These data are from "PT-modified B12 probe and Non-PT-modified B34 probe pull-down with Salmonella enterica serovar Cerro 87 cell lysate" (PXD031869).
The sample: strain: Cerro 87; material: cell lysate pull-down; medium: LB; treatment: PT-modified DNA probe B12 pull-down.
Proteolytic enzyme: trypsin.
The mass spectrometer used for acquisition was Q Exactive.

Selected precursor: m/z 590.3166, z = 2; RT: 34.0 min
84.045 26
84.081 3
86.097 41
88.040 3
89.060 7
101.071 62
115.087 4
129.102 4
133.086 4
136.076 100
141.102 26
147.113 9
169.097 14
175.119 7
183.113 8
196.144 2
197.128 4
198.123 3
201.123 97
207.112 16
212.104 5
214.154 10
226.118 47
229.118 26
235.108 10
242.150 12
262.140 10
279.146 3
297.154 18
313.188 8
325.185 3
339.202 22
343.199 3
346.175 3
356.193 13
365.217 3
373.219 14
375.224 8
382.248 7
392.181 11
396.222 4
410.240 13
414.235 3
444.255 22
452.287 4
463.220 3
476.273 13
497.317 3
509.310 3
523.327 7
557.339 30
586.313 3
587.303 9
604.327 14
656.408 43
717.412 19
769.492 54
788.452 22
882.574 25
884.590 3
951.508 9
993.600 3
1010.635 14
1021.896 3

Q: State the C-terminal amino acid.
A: It is lysine (K).

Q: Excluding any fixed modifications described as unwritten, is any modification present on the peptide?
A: No, nothing to report.

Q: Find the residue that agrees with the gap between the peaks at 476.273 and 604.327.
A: That is a gap of 128.054, so it matches glutamine (Q) (residue mass 128.059).

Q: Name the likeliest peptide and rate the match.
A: DLYAIQTLDK
ID confidence: 99%
Runners-up: none

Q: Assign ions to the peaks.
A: 84.045 [immonium Q-17], 84.081 [immonium K-17], 86.097 [immonium L/I], 88.040 [a1], 101.071 [immonium Q], 129.102 [y1-18], 136.076 [immonium Y], 147.113 [y1], 201.123 [a2], 229.118 [b2], 262.140 [y2], 313.188 [int AIQ], 325.185 [int IQT-18], 343.199 [int IQT], 375.224 [y3], 392.181 [b3], 414.235 [int AIQT], 463.220 [b4], 476.273 [y4], 586.313 [y5-18], 587.303 [y5-17], 604.327 [y5], 717.412 [y6], 788.452 [y7], 951.508 [y8]

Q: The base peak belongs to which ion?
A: It is immonium Y at m/z 136.076: the immonium ion of tyrosine.

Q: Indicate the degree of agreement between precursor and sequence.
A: Since the calculated m/z is 590.3164, the error works out to +0.3 ppm.

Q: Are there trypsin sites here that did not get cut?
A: None present.